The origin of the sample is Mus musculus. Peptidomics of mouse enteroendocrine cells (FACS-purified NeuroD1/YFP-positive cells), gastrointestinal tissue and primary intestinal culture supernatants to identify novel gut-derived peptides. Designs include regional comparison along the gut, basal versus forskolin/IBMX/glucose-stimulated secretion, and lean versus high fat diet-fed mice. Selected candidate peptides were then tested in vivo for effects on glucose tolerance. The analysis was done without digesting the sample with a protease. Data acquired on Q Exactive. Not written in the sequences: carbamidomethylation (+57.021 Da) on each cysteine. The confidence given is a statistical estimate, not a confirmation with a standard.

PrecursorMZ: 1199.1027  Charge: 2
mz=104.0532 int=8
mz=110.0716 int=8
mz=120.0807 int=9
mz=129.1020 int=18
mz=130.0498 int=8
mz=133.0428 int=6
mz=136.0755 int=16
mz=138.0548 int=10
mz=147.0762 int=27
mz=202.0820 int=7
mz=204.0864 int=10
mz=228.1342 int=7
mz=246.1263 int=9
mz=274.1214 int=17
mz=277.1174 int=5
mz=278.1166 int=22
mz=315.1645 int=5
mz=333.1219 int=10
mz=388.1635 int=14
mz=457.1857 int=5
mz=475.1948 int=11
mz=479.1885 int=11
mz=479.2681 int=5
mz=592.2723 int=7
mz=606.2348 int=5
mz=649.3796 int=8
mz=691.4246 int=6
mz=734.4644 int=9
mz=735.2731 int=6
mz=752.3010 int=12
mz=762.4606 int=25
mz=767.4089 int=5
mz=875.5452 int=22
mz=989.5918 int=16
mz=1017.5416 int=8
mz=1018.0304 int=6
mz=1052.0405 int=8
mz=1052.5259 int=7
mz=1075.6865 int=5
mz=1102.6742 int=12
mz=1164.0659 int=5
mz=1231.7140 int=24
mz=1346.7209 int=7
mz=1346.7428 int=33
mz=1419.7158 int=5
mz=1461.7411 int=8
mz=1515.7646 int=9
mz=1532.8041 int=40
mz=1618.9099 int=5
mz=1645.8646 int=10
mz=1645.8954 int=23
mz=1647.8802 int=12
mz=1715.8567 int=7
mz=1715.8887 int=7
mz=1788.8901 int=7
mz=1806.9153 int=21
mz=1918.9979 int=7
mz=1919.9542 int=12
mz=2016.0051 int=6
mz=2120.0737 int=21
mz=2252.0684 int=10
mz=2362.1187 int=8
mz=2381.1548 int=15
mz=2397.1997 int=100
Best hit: APGPRGLIINLEDGEICLNSMQ, probability 0.99
Mods: only the fixed ones
Calculated mass: 2396.1828 Da
Precursor mass error: +3.3 ppm
Matched intensity: 69%
Bonds covered: 14 of 21
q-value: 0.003
Protein match: Colipase (Clps, Q9CQC2)
Residues whose order the peaks leave open: A1-R5, G6-L7, G14-E15, N19-S20
Peak identities: 147.08 = y1 | 278.12 = y2 | 479.19 = y4 | 592.27 = y5 | 752.30 = y6 | 479.27 = b5 | 649.38 = b7 | 762.46 = b8 | 875.55 = b9 | 989.59 = b10 | 1102.67 = b11 | 1231.71 = b12 | 1346.74 = b13 | 1532.80 = b15 | 1645.90 = b16 | 1919.00 = b18 | 2120.07 = b20 | 130.05 = y1-NH3 | 735.27 = y6-NH3 | 1515.76 = b15-NH3 | 1788.89 = b17-NH3 | 2016.01 = b19-NH3 | 1052.04 = b20-NH3 2+ | 734.46 = a8 | 2397.20 = prec | 202.08 = int. NS | 228.13 = int. IN | 246.13 = int. IC-CO | 274.12 = int. IC | 315.16 = int. LNS | 333.12 = int. NSM | 388.16 = int. CLN | 475.19 = int. CLNS | 104.05 = Imm-M | 133.04 = Imm-C(cam)